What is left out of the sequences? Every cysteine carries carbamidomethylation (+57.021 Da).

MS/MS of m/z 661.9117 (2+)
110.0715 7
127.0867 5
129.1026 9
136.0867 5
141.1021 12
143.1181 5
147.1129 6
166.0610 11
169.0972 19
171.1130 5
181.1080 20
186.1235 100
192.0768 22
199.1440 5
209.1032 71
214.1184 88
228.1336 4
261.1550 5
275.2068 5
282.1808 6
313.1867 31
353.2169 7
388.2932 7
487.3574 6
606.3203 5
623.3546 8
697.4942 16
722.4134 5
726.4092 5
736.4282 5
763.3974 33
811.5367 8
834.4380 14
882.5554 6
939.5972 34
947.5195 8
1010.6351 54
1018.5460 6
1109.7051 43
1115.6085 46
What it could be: {"NVVAGANPIVLKK": "very strong, 99%"}
Mods: none
Elemental formula: C60H107N17O16
Calculated monoisotopic mass: 1321.8082 Da
Precursor mass error: +0.5 ppm
Matched intensity: 56%
Taxon: Pseudoramibacter alactolyticus
Neutral mass: 1321.809 Da
Identified fragments:
110.0715 7 ?
127.0867 5 ?
129.1026 9 y1-H2O+
136.0867 5 ?
141.1021 12 ?
143.1181 5 int(VA-CO)
147.1129 6 y1+
166.0610 11 ?
169.0972 19 ?
171.1130 5 int(VA)
181.1080 20 ?
186.1235 100 a2+
192.0768 22 ?
199.1440 5 int(VV)
209.1032 71 ?
214.1184 88 b2+
228.1336 4 int(VAG)
261.1550 5 ?
275.2068 5 y2+
282.1808 6 ?
313.1867 31 b3+
353.2169 7 ?
388.2932 7 y3+
487.3574 6 y4+
606.3203 5 ?
623.3546 8 ?
697.4942 16 y6+
722.4134 5 ?
726.4092 5 ?
736.4282 5 ?
763.3974 33 ?
811.5367 8 y7+
834.4380 14 ?
882.5554 6 ?
939.5972 34 y9+
947.5195 8 ?
1010.6351 54 y10+
1018.5460 6 ?
1109.7051 43 y11+
1115.6085 46 ?

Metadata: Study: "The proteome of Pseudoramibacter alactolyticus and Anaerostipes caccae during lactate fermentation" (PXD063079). Organisms in this study: Anaerostipes caccae and Pseudoramibacter alactolyticus. The sample: material: cells; time: mid-exponential phase. Enzyme used for proteolysis: trypsin. Peptides were fragmented with HCD and the spectra were recorded on Q Exactive.